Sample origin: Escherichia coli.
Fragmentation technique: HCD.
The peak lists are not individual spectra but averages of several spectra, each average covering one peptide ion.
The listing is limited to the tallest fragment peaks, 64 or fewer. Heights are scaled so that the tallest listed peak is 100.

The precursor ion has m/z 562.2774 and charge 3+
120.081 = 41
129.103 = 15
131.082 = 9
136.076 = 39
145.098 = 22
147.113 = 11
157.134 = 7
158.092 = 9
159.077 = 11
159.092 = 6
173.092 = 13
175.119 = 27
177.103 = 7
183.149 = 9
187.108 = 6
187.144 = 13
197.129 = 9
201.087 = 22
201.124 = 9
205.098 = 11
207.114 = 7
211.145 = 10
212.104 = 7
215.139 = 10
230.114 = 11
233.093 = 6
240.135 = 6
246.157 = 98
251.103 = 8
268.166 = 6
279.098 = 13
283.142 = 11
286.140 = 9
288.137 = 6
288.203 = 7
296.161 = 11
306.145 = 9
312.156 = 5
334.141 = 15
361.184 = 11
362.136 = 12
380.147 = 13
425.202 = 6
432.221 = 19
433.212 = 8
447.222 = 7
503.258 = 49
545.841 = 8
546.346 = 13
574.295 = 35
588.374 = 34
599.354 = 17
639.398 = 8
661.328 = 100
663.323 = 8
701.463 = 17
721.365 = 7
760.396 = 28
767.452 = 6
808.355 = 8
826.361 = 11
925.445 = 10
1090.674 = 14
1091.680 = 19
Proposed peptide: YDTLFGEVVSAAADAR, 99%
PTMs: none; Backbone bonds with an ion: 11 of 15; From protein: Uncharacterized protein YddH (yddH, P76121); Location: 139-154; Taxon: Escherichia coli; Order not fixed by the main ion series: Y1-D2, L4-E7
Peak identities:
120.081 = 41 (imm F)
129.103 = 15 (unassigned)
131.082 = 9 (int SA-CO)
136.076 = 39 (imm Y)
145.098 = 22 (unassigned)
147.113 = 11 (unassigned)
157.134 = 7 (unassigned)
158.092 = 9 (y1-NH3)
159.077 = 11 (int SA)
159.092 = 6 (unassigned)
173.092 = 13 (unassigned)
175.119 = 27 (y1)
177.103 = 7 (int FG-CO)
183.149 = 9 (unassigned)
187.108 = 6 (int VS)
187.144 = 13 (int TL-CO)
197.129 = 9 (int TL-H2O)
201.087 = 22 (unassigned)
201.124 = 9 (unassigned)
205.098 = 11 (int FG)
207.114 = 7 (unassigned)
211.145 = 10 (unassigned)
212.104 = 7 (int SAA-H2O)
215.139 = 10 (int TL)
230.114 = 11 (int SAA)
233.093 = 6 (unassigned)
240.135 = 6 (unassigned)
246.157 = 98 (y2)
251.103 = 8 (a2)
268.166 = 6 (unassigned)
279.098 = 13 (b2)
283.142 = 11 (unassigned)
286.140 = 9 (int GEV)
288.137 = 6 (unassigned)
288.203 = 7 (unassigned)
296.161 = 11 (unassigned)
306.145 = 9 (unassigned)
312.156 = 5 (unassigned)
334.141 = 15 (int FGE)
361.184 = 11 (y3)
362.136 = 12 (b3-H2O)
380.147 = 13 (b3)
425.202 = 6 (unassigned)
432.221 = 19 (y4)
433.212 = 8 (int FGEV)
447.222 = 7 (int LFGE)
503.258 = 49 (y5)
545.841 = 8 (unassigned)
546.346 = 13 (unassigned)
574.295 = 35 (y6)
588.374 = 34 (unassigned)
599.354 = 17 (unassigned)
639.398 = 8 (unassigned)
661.328 = 100 (y7)
663.323 = 8 (unassigned)
701.463 = 17 (unassigned)
721.365 = 7 (unassigned)
760.396 = 28 (y8)
767.452 = 6 (unassigned)
808.355 = 8 (b7-H2O)
826.361 = 11 (b7)
925.445 = 10 (unassigned)
1090.674 = 14 (unassigned)
1091.680 = 19 (unassigned)